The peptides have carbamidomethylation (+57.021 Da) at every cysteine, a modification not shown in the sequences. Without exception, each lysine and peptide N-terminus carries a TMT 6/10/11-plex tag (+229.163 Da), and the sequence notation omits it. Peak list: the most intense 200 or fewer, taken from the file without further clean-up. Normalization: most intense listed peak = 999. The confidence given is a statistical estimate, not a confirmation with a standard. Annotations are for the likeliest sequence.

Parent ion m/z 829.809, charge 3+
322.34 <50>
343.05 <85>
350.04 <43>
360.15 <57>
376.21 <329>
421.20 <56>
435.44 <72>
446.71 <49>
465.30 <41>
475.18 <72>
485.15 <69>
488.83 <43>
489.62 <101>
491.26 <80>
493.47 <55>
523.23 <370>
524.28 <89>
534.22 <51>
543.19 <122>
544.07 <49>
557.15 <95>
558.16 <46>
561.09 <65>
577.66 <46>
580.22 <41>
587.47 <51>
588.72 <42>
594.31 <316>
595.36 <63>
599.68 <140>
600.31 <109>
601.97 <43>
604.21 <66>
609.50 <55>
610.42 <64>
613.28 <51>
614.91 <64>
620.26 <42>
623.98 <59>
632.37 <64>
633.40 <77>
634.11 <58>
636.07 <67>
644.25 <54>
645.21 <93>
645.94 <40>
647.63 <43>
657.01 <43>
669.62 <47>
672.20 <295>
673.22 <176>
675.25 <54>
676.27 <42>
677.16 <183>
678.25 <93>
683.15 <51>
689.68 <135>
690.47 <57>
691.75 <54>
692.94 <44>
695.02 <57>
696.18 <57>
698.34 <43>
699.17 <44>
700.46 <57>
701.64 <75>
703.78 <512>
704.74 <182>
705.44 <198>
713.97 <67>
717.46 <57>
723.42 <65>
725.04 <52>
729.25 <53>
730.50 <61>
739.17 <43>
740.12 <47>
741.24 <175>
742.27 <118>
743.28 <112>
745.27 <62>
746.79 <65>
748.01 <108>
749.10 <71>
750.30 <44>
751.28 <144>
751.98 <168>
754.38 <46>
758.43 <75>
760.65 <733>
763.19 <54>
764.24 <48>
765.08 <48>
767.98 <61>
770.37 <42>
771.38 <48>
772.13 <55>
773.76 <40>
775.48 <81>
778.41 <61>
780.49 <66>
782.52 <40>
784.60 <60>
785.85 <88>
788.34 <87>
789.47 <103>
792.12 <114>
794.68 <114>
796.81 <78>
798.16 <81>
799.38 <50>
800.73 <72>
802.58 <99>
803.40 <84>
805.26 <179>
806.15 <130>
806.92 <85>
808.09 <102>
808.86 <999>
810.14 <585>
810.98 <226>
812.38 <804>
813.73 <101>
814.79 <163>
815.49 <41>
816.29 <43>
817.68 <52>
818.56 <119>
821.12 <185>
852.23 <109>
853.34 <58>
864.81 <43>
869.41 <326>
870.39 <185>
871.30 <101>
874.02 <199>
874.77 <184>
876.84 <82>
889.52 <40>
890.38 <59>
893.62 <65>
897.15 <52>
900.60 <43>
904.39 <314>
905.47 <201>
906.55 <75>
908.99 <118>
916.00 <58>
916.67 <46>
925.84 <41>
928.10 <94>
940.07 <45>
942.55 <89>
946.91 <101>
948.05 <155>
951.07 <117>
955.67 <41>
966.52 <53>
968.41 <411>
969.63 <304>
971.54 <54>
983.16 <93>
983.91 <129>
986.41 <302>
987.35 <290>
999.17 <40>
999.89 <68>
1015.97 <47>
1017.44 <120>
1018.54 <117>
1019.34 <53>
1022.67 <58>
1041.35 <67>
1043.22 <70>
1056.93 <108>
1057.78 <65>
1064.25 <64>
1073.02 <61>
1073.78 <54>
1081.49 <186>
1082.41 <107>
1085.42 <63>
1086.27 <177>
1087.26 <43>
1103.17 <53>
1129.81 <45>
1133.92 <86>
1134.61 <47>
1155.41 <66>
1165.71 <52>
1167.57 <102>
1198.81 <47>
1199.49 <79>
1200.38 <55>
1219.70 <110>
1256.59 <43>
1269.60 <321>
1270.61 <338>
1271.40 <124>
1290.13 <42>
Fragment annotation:
- 376.21: y1 +K
- 523.23: y2 +F
- 594.31: y3 +A
- 741.24: y4 +M[Oxidation]
- 869.41: y5 +Q
- 968.41: y6 +V
- 1081.49: y7 +L
- 645.21: y9++ +AH
- 808.86: y12++ +DVL
- 343.05: b1 +I
- 672.20: b4 +TLD
- 986.41: b7 +AQD
- 1085.42: b8 +V
- 599.68: b9++ +L
- 1269.60: b10 +A
- 703.78: b11++ +H
- 760.65: b12++ +L
- 810.14: b13++ +V
- 874.02: b14++ +Q
- 983.16: b16++ +M[Oxidation]A
- 1056.93: b17++ +F
- 751.28: y11++ or b12-H2O++
- 524.28: y2 13C
- 595.36: y3 13C
- 870.39: y5 13C
- 1082.41: y7 13C
Putative peptide: ITLDAQDVLAHLVQM[Oxidation]AFK
Conf.: almost certain
Other candidates: none
Modifications: oxidation on M15
Molecular formula: C107[13C]8H189N25[15N]2O31S
Calculated monoisotopic mass: 2486.3973 Da
Share of listed intensity explained: 33%
Precursor neutral mass: 2486.405 Da
Order not fixed by the main ion series: T2-D4, A5-Q6

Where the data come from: Derived from Homo sapiens. Sample conditions: material: cells (streptavidin-enriched proximity-labeled proteins); genotype: doxycycline-inducible AT1R-APEX overexpression; extract: biotin-streptavidin enrichment; method: TMT multiplexed labeling, Orbitrap. Peptides were produced with trypsin as the protease. Fragmentation: CID. MS2 resolution: low (0.5 m/z tolerance).